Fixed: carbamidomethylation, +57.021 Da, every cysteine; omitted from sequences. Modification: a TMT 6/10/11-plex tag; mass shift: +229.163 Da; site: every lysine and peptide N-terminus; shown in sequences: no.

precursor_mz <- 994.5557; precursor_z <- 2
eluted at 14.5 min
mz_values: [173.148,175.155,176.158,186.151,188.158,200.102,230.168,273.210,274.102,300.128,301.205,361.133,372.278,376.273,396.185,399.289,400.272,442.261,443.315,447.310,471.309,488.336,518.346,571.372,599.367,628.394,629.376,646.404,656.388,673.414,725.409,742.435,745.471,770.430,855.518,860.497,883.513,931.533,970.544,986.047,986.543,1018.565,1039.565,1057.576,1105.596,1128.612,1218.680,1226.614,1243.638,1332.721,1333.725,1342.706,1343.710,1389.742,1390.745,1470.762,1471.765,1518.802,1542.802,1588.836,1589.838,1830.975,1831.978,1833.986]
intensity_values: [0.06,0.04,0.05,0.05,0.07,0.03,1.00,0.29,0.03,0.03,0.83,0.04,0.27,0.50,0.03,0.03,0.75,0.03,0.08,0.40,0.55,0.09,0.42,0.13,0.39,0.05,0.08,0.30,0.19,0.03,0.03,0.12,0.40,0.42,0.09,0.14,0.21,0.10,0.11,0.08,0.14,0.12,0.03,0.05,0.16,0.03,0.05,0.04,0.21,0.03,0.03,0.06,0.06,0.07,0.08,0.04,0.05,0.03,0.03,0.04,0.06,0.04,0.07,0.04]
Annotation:
y1	376.273
y2	447.310
y3	518.346
y4	646.404
y5	745.471
y6	860.497
y7	931.533
y8	1018.565
y9	1105.596
y10	1218.680
y11	1332.721
y12	1389.742
y14	1588.836
b1	301.205
b2	400.272
b3	471.309
b4	599.367
b5	656.388
b6	770.430
b7	883.513
b8	970.544
b9	1057.576
b10	1128.612
b11	1243.638
b12	1342.706
b13	1470.762
y4-H2O	628.394
y4-NH3	629.376
b9-H2O	1039.565
b11-NH3	1226.614
a1	273.210
a2	372.278
a3	443.315
a4	571.372
a6	742.435
a7	855.518
prec-NH3 2+	986.047
internal-AQ	200.102
internal-SAD	274.102
internal-QGN	300.128
internal-SSAD	361.133
tag ion	230.168
prec-NH3 2+ isotope	986.543
y11 isotope	1333.725
b12 isotope	1343.710
y12 isotope	1390.745
b13 isotope	1471.765
y14 isotope	1589.838
Ranking:
- AVAQGNLSSADVQAAK - 99%
Chemical formula: C79[13C]8H148N22[15N]2O28; Calculated monoisotopic mass: 1987.1104 Da; Intensity explained: 93%; Backbone bonds with an ion: 15 of 15; Measured neutral mass: 1987.097 Da

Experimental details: Peptides were generated by digestion with trypsin. These are HCD spectra.